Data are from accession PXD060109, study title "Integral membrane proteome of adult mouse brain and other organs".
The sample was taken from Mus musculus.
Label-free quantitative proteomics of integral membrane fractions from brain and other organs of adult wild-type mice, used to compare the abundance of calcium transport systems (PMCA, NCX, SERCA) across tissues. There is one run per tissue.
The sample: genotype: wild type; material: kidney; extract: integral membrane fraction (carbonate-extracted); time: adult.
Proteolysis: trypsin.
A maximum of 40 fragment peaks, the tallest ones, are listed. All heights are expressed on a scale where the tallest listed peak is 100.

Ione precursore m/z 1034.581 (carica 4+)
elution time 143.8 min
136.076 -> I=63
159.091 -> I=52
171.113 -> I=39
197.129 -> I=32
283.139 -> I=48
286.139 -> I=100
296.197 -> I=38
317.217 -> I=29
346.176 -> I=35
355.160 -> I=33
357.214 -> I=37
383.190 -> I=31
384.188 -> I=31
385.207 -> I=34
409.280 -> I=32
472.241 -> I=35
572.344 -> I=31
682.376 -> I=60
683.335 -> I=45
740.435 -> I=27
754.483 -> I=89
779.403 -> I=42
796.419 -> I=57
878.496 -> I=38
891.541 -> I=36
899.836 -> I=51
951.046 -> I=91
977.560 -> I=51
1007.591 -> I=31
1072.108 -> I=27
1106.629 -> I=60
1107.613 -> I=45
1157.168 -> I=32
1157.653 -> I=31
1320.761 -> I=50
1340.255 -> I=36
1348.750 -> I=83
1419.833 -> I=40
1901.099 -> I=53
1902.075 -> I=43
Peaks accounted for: y(3) +GLK 317.22, y(7) 754.48, y(8) +H 891.54, y(10) +SQ 1106.63, y(12) +TL 1320.76, y(13) +V 1419.83, y(18) 1901.10, y(18)++ 951.05, y(19)++ +L 1007.59, y(20)++ +E 1072.11, y(22)++ +GL 1157.17, y(26)++ 1348.75, b(2) +VA 171.11, b(3) +D 286.14, b(4) +V 385.21, b(5) +S 472.24, b(7) +PI 682.38, b(9) +PV 878.50, b(10) +V 977.56, a(4) 357.21, internal-PV 197.13, internal-PAN 283.14, internal-PVV 296.20, internal-PVDA 383.19, internal-PANT 384.19, internal-IPVV 409.28, internal-PVVLY 572.34, Y immonium 136.08
Hits:
  VADVSPIPVVLYSVPANTGLELPVDAVVTLSQHPNIIGLK [probable]
PTMs: none | Share of listed intensity explained: 73% | Cleavages seen: 18 of 39 | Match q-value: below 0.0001 | Protein's organism: Mus musculus | Precursor neutral mass: 4134.295 Da | Residues whose order the peaks leave open: V1-A2, P6-I7, P8-V9, L11-V14, P15-T18, G19-L20, P23-V27, T29-L30, S31-Q32, P34-I37, G38-K40